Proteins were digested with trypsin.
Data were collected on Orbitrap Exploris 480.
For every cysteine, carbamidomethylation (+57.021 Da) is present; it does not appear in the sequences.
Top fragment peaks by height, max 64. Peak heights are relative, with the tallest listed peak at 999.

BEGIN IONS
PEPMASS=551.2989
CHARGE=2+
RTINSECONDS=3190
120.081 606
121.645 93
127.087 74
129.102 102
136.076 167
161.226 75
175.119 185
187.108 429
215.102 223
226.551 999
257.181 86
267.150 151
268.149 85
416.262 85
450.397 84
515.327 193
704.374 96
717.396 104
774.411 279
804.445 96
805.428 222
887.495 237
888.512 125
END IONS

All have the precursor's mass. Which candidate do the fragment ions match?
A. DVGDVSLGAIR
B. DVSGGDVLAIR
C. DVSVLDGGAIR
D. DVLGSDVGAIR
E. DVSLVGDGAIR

D.

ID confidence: very high
Interpreted peaks:
175.119: y1
187.108: a2
215.102: b2
416.262: y4
515.327: y5
717.396: y7
774.411: y8
887.495: y9